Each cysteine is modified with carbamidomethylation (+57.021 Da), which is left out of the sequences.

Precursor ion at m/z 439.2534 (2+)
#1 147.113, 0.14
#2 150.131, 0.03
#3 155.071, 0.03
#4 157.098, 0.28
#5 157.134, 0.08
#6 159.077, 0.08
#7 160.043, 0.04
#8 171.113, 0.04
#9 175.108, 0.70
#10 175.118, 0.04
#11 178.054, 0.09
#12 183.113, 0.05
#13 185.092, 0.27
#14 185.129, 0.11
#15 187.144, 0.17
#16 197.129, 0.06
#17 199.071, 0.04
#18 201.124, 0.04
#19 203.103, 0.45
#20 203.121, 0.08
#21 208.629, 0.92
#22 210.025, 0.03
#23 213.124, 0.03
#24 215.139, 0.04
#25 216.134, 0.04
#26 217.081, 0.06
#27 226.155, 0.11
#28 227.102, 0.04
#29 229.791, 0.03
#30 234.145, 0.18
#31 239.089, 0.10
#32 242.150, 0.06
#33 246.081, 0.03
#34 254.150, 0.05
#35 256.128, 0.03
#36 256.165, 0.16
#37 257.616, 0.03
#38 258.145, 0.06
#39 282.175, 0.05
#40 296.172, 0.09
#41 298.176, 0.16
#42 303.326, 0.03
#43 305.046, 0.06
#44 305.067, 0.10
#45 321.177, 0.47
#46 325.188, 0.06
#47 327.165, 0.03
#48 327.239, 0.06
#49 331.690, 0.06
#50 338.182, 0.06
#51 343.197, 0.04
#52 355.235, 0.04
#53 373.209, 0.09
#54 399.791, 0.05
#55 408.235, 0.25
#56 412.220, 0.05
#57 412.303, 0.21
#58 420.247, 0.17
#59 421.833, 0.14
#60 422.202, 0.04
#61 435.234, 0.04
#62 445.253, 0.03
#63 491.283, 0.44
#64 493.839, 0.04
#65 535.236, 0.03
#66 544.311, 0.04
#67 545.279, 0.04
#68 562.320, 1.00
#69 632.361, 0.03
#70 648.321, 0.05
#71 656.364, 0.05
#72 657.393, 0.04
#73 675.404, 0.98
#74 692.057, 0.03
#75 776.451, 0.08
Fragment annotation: 147.113 = y1 +K, 234.145 = y2 +S, 321.177 = y3 +S, 420.247 = y4 +V, 491.283 = y5 +A, 562.320 = y6 +A, 675.404 = y7 +L, 776.451 = y8 +T, 203.103 = b2 +TT, 216.134 = y2-H2O, 544.311 = y6-H2O, 657.393 = y7-H2O, 185.092 = b2-H2O, 298.176 = b3-H2O, 175.108 = a2, 157.134 = internal LA-CO, 171.113 = internal AV, 185.129 = internal LA, 187.144 = internal TL-CO, 197.129 = internal TL-H2O, 215.139 = internal TL, 242.150 = internal AAV, 256.165 = internal LAA, 258.145 = internal AVS, 355.235 = internal LAAV
Match: TTLAAVSSK (99%)
PTMs: none
Theoretical neutral mass: 876.4916 Da
Mass error: +0.7 ppm
Intensity explained: 60%
Cleavages seen: 8 of 8
Precursor neutral mass: 876.492 Da

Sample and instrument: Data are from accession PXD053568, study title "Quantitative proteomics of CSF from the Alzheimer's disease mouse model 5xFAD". The biological source of the sample is Mus musculus. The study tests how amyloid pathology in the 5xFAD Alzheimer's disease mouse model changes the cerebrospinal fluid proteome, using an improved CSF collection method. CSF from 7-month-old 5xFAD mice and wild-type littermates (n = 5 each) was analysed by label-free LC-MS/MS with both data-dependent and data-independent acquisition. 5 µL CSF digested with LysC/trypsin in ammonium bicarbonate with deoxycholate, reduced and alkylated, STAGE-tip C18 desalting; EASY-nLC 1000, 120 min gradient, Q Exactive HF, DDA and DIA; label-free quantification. Experimental condition: material: cerebrospinal fluid. Protein cleavage by trypsin. The mass spectrometer used was Q Exactive HF, with HCD as the fragmentation method.